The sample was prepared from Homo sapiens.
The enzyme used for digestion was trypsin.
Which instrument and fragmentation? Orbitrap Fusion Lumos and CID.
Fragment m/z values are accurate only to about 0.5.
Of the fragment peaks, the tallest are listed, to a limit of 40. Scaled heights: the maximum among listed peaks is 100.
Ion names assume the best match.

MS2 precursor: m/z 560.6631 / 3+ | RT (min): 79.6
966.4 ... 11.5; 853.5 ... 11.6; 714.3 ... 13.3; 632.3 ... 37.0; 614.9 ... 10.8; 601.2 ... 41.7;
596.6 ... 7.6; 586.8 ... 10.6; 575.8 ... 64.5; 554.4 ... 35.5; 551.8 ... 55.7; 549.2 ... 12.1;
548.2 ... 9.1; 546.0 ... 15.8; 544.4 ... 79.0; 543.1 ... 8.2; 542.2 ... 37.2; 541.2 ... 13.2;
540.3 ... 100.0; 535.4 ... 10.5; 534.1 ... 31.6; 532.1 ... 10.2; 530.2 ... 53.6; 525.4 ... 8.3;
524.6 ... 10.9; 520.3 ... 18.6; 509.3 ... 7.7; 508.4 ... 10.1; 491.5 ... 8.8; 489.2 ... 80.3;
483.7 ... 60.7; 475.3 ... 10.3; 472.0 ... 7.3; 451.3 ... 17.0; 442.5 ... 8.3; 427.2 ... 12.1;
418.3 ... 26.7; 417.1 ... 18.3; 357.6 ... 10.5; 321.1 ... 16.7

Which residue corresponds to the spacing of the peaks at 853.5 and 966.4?
gap=112.9; residue=leucine or isoleucine (L/I); residue mass=113.1

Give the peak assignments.
357.6 is y6^2, 417.1 is y3, 442.5 is y8^2, 483.7 is b6^2, 520.3 is b2, 530.2 is y4, 540.3 is b7^2, 575.8 is b8^2, 601.2 is y5, 632.3 is b9^2, 714.3 is y6, 853.5 is b5, 966.4 is b6

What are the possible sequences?
(+304.21)-TNYLGLLAINQR (0.99)